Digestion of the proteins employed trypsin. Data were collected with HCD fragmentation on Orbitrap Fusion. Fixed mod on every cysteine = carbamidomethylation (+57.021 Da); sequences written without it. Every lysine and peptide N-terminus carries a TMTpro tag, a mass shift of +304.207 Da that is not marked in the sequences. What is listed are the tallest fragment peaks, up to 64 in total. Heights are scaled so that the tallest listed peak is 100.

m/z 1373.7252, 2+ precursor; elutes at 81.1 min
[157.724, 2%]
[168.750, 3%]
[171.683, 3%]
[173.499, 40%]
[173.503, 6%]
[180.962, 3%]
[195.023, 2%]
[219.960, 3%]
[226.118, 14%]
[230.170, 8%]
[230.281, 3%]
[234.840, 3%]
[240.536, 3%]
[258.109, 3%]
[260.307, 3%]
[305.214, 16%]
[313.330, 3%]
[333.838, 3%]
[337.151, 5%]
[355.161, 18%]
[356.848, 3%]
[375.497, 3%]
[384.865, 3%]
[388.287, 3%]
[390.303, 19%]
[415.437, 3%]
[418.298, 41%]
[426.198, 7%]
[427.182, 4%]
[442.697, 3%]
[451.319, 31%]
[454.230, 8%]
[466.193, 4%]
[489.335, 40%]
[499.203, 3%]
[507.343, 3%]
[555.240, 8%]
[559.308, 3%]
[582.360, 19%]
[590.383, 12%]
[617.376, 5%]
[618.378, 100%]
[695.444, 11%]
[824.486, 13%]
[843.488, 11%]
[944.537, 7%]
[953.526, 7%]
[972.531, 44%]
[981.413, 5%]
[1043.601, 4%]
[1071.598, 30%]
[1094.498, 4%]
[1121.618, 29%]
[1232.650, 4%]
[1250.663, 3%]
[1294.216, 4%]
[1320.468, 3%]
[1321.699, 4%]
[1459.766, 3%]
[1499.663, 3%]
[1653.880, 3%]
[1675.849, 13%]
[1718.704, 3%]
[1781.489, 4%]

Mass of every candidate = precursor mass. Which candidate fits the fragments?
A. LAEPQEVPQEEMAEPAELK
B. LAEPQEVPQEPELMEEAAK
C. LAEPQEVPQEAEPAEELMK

Answer: C

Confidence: confident
Ions assigned: 226.118 is int PQ; 258.109 is int QE; 305.214 is cleaved tag; 337.151 is int EPQ-H2O; 355.161 is int EPQ; 390.303 is a1; 418.298 is b1; 426.198 is int AEPQ; 427.182 is int EAEP; 451.319 is y1; 454.230 is int PQEV; 489.335 is b2; 555.240 is int PQEAE; 582.360 is y2; 590.383 is a3; 618.378 is b3; 695.444 is y3; 824.486 is y4; 843.488 is b5; 944.537 is a6; 953.526 is y5; 972.531 is b6; 1043.601 is a7; 1071.598 is b7; 1121.618 is y7; 1232.650 is y8-H2O; 1250.663 is y8; 1321.699 is y9; 1675.849 is y12